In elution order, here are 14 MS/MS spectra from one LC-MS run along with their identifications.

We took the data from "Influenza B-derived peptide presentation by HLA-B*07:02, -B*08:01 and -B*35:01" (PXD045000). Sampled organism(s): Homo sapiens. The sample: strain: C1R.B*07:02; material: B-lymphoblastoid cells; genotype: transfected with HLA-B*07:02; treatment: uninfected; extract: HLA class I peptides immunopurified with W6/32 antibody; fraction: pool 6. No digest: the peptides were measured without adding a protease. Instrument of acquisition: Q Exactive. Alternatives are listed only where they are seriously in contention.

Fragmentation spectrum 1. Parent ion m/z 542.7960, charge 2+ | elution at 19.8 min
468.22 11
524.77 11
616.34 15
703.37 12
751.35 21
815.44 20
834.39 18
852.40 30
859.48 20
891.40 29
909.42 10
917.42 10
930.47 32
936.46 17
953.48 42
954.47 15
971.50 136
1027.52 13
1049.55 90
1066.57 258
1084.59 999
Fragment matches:
- 616.34: y6+
- 703.37: y7+ +S
- 859.48: y8+ +R
- 953.48: b9+
- 936.46: b9-NH3+
- 1084.59: p+
Peptide matches:
1) QPRSPGRSSL | 0.90
Intensity explained: 61%; Bonds covered: 4 of 9
Probable co-eluting peptide: GPDSTRHTTL, charge 2, m/z 542.77; its peaks: b7+ 751.35, y7+ 815.44, b8+ 852.40, y8+ 930.47, y9+ 1027.52

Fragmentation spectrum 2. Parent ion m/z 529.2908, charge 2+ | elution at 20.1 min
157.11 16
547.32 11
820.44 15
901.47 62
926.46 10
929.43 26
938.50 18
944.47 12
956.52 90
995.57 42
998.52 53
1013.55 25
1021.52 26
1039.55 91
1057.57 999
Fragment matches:
- 547.32: y5+
- 901.47: y9+
- 938.50: b9+
- 820.44: b8-NH3+
- 1057.57: p+
Peptide matches:
1) RPAADRGLTT | 0.90
Intensity explained: 74%; Bonds covered: 3 of 9

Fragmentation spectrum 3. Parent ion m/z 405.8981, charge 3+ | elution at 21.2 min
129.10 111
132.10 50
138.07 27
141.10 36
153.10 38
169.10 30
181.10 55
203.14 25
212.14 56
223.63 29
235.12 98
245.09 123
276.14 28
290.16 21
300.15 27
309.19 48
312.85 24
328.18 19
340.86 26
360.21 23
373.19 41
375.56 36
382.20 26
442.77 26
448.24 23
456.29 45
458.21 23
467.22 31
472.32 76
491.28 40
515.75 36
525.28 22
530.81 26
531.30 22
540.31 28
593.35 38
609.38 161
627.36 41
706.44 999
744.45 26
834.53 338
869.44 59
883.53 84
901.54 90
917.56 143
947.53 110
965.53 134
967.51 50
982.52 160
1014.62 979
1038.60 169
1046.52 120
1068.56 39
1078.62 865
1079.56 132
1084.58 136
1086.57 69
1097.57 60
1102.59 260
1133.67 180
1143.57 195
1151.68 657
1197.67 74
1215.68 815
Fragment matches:
- 132.10: y1+ +L
- 203.14: y2+ +A
- 472.32: y4+ +RL
- 609.38: y5+ +H
- 706.44: y6+ +P
- 834.53: y7+ +K
- 491.28: y8++ +M[Oxidation]
- 1078.62: y9+ +P
- 360.21: y9+++
- 235.12: b2+ +HP
- 1084.58: b9+
- 917.56: y8-CH4SO+
- 1014.62: y9-CH4SO+
- 531.30: y9-NH3++
- 1215.68: p+
- 373.19: int PM[Oxidation]K
Peptide matches:
1) HPM[Oxidation]KPHRLAL | 0.99
Intensity explained: 56%; Bonds covered: 8 of 9

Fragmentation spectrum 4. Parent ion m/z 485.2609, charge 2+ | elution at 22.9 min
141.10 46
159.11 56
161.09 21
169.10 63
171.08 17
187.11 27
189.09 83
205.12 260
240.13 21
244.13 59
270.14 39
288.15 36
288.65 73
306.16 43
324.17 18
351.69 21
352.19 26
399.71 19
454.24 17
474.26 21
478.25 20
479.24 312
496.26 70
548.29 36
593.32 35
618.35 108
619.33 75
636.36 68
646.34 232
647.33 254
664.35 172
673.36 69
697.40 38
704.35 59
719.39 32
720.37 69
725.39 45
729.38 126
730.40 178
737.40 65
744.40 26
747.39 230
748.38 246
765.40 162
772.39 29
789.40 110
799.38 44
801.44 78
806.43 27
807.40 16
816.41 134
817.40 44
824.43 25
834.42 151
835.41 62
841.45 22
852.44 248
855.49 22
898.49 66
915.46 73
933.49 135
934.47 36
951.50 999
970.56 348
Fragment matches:
- 205.12: y2+ +SV
- 306.16: y3+ +T
- 474.26: y5+ +PA
- 744.40: y7+ +RN
- 841.45: y8+ +P
- 496.26: b4+
- 593.32: b5+ +P
- 664.35: b6+ +A
- 765.40: b7+ +T
- 852.44: b8+ +S
- 187.11: y2-H2O+
- 288.15: y3-H2O+
- 824.43: y8-NH3+
- 478.25: b4-H2O+
- 479.24: b4-NH3+
- 288.65: b5-NH3++
- 646.34: b6-H2O+
- 647.33: b6-NH3+
- 324.17: b6-NH3++
- 747.39: b7-H2O+
- 748.38: b7-NH3+
- 834.42: b8-H2O+
- 835.41: b8-NH3+
- 636.36: a6+
- 737.40: a7+
- 141.10: int PA-CO
- 161.09: int TS-CO
- 169.10: int PA
- 171.08: int TS-H2O
- 189.09: int TS
- 270.14: int PAT
Peptide matches:
1) QPRNPATSV | 0.99
Intensity explained: 49%; Bonds covered: 7 of 8

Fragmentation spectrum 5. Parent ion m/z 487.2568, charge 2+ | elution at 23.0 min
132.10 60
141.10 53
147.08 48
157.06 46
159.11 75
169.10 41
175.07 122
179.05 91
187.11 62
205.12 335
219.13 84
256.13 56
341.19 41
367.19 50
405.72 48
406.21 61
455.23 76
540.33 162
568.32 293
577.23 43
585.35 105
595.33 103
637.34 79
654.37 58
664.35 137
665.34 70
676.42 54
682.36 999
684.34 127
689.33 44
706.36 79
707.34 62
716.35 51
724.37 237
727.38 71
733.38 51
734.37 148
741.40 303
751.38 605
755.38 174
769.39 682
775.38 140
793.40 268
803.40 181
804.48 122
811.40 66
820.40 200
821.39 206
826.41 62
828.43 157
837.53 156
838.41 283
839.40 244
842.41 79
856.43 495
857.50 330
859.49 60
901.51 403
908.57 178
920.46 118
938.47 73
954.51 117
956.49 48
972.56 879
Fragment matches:
- 205.12: y2+ +SV
- 341.19: b3+ +SPR
- 455.23: b4+ +N
- 568.32: b5+ +L
- 682.36: b6+ +N
- 769.39: b7+ +S
- 856.43: b8+ +S
- 187.11: y2-H2O+
- 664.35: b6-H2O+
- 665.34: b6-NH3+
- 751.38: b7-H2O+
- 838.41: b8-H2O+
- 839.40: b8-NH3+
- 540.33: a5+
- 654.37: a6+
- 741.40: a7+
- 828.43: a8+
- 595.33: int PRNLN
Peptide matches:
1) SPRNLNSSV | 0.99
Intensity explained: 47%; Bonds covered: 6 of 8

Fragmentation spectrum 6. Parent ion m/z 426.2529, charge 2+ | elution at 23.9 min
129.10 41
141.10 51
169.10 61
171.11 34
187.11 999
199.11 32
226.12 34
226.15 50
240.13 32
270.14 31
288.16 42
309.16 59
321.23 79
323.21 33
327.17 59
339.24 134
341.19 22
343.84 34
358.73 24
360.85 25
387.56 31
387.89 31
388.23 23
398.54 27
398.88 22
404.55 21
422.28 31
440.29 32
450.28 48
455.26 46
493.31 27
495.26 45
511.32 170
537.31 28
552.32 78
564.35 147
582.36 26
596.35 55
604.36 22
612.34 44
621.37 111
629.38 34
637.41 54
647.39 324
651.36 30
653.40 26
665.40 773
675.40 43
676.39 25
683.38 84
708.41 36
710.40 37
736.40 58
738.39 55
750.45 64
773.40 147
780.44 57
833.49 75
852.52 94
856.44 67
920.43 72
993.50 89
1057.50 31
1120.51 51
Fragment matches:
- 187.11: y2+ +PA
- 288.16: y3+ +T
- 226.15: b2+ +KP
- 339.24: b3+ +L
- 493.31: b5+ +PG
- 564.35: b6+ +A
- 665.40: b7+ +T
- 169.10: y2-H2O+
- 270.14: y3-H2O+
- 495.26: y6-H2O+
- 321.23: b3-H2O+
- 647.39: b7-H2O+
- 171.11: int TP-CO
- 199.11: int TP
- 226.12: int PGA
- 327.17: int PGAT
- 537.31: int PLPGAT
Peptide matches:
1) KPLPGATPA | 0.99
Intensity explained: 55%; Bonds covered: 5 of 8

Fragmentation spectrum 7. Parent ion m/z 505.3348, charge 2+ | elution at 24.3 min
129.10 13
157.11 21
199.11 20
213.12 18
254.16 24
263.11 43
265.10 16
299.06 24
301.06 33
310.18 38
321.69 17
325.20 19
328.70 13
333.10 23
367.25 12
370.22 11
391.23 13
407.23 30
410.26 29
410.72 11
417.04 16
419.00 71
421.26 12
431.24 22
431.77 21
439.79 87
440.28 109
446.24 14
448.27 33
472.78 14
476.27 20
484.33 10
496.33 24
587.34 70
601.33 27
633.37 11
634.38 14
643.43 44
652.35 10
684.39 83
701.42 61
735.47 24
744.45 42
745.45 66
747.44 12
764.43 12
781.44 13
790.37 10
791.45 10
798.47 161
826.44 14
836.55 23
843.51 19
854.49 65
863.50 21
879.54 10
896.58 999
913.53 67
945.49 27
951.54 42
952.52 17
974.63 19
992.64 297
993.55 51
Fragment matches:
- 643.43: y6+
- 896.58: y8+ +PR
- 367.25: b3+ +LPR
- 439.79: b8++
- 879.54: y8-NH3+
- 440.28: y8-NH3++
- 496.33: p-H2O++
Peptide matches:
1) LPRGKGIRL | 0.85
Intensity explained: 40%; Bonds covered: 3 of 8

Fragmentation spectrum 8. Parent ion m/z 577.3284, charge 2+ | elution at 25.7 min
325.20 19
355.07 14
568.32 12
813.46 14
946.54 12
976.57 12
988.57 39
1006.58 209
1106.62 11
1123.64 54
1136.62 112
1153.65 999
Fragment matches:
- 813.46: y6+
- 988.57: b8+
- 568.32: p-H2O++
- 1153.65: p+
Peptide matches:
1) SPRYKSLRF | 0.90
Intensity explained: 71%; Bonds covered: 2 of 8

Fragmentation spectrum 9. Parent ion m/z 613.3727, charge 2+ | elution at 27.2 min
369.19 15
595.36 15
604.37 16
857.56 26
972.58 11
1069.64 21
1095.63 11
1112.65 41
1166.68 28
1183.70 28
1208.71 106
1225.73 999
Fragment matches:
- 857.56: y7+
- 972.58: y8+ +D
- 1069.64: y9+ +P
- 369.19: b3+ +RPD
- 604.37: p-H2O++
- 1225.73: p+
Peptide matches:
1) RPDLKRQSLL | 0.90
Intensity explained: 83%; Bonds covered: 3 of 9

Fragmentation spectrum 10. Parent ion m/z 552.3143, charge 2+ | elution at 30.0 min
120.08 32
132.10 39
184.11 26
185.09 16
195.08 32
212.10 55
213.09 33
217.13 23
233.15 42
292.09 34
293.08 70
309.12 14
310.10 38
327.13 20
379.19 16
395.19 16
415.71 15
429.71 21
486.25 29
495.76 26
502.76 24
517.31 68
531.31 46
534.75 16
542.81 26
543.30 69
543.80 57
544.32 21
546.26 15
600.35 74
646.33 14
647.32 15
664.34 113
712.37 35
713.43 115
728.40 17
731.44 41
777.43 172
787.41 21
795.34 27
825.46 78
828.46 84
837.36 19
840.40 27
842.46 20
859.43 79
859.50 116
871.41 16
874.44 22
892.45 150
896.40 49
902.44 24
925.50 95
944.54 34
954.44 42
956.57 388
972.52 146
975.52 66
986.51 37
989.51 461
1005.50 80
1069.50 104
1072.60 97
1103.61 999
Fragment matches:
- 132.10: y1+ +L
- 731.44: y6+
- 859.50: y7+ +Q
- 956.57: y8+ +P
- 859.43: b7+
- 972.52: b8+ +I
- 713.43: y6-H2O+
- 842.46: y7-NH3+
- 217.13: a2+
- 944.54: a8+
- 543.30: p-H2O++
- 543.80: p-NH3++
- 712.37: int PQSRKD
- 120.08: imm. F
Peptide matches:
1) FPQSRKDIL | 0.98
Intensity explained: 25%; Bonds covered: 5 of 8
Probable co-eluting peptide: NPDIM[Oxidation]RQTL, charge 2, m/z 552.28; its peaks: b2+ 212.10, y2+ 233.15, b3+ 327.13, y4+ 517.31, y5+ 664.34, y6+ 777.43, b7+ 871.41, y7+ 892.45, y8+ 989.51

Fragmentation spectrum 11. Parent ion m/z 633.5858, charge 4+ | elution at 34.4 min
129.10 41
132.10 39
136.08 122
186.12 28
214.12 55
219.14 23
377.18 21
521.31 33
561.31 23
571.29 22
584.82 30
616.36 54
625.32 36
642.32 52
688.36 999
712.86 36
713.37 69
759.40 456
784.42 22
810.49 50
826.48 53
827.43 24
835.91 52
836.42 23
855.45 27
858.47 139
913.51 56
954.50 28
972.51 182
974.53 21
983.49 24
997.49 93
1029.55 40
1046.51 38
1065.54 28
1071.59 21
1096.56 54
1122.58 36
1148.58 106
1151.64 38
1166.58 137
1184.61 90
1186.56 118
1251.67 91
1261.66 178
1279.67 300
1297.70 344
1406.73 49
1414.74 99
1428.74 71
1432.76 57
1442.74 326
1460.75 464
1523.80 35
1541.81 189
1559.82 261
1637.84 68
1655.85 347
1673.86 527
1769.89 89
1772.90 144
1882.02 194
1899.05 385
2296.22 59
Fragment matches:
- 219.14: y2+ +TV
- 688.36: y6+
- 759.40: y7+ +A
- 858.47: y8+ +V
- 972.51: y9+ +N
- 1071.59: y10+ +V
- 1184.61: b10+
- 1460.75: b12+ +LY
- 1559.82: b13+ +V
- 1673.86: b14+ +N
- 954.50: y9-H2O+
- 1065.54: b9-H2O+
- 1279.67: b11-H2O+
- 1442.74: b12-H2O+
- 1541.81: b13-H2O+
- 1655.85: b14-H2O+
- 1148.58: b20-NH3++
- 1432.76: a12+
- 186.12: int VN-CO
- 214.12: int VN
- 377.18: int YVN
- 136.08: imm. Y
Peptide matches:
1) EPKQRQSTQTLYVNVAPRDTTV | 0.90
Intensity explained: 60%; Bonds covered: 7 of 21

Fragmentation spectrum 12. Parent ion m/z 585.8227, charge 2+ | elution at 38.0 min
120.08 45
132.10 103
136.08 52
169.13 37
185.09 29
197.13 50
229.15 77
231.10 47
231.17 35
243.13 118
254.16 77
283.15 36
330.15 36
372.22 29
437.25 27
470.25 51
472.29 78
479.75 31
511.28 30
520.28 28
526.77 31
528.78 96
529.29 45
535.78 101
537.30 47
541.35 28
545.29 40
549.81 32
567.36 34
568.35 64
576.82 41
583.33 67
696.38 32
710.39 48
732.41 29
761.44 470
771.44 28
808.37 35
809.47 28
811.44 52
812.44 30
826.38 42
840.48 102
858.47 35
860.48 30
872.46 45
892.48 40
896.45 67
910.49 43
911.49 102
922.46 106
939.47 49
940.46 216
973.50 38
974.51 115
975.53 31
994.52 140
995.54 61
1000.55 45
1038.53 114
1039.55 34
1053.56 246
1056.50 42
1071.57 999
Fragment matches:
- 132.10: y1+ +L
- 732.41: y6+
- 860.48: y7+ +Q
- 974.51: y8+ +N
- 1071.57: y9+ +P
- 197.13: b2+ +VP
- 696.38: b6+
- 910.49: b8+ +LT
- 1039.55: b9+ +E
- 520.28: b9++
- 243.13: y2-H2O+
- 1053.56: y9-H2O+
- 892.48: b8-H2O+
- 511.28: b9-H2O++
- 169.13: a2+
- 576.82: p-H2O++
Peptide matches:
1) VPNQKELTEL | 0.99
Intensity explained: 38%; Bonds covered: 7 of 9

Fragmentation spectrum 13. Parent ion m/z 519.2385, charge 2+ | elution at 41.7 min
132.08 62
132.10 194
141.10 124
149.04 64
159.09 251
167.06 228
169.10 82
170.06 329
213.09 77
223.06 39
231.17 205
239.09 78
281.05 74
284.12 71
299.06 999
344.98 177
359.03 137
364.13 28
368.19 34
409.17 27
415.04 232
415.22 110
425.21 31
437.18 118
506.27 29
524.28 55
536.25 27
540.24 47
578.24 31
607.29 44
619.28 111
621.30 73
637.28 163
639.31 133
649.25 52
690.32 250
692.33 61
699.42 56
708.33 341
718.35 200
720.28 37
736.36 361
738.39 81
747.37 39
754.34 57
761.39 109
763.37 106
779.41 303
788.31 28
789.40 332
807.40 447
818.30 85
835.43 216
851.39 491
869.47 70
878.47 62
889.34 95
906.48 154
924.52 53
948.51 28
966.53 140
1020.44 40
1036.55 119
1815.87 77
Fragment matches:
- 132.10: y1+ +L
- 415.22: y4+ +PDA
- 639.31: y6+ +SH
- 754.34: y7+ +D
- 851.39: y8+ +P
- 621.30: y6-H2O+
- 159.09: imm. W
Peptide matches:
1) WPDSHPDAL | 0.90
Intensity explained: 15%; Bonds covered: 5 of 8

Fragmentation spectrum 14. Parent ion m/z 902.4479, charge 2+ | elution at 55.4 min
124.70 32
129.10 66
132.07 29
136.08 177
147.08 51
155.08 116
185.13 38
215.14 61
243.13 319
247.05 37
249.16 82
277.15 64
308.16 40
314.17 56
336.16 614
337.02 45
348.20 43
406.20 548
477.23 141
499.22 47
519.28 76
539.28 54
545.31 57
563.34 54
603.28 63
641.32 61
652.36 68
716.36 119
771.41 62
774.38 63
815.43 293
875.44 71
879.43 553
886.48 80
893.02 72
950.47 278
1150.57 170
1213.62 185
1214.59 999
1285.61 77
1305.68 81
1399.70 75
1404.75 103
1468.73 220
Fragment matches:
- 336.16: y3+ +PGY
- 499.22: y4+ +Y
- 1214.59: y10+
- 1285.61: y11+ +A
- 243.13: b2+ +LE
- 406.20: b3+ +Y
- 519.28: b4+ +I
- 1305.68: b11+
- 1468.73: b12+ +Y
- 477.23: y8-NH3++
- 1150.57: y10-CH4SO+
- 215.14: a2+
- 155.08: int PG
- 185.13: int IA
- 249.16: int YI-CO
- 277.15: int YI
- 603.28: int PM[Oxidation]TEK
- 716.36: int PM[Oxidation]TEKL
- 136.08: imm. Y
Peptide matches:
1) LEYIAPM[Oxidation]TEKLYPGY | 0.90
Intensity explained: 61%; Bonds covered: 6 of 14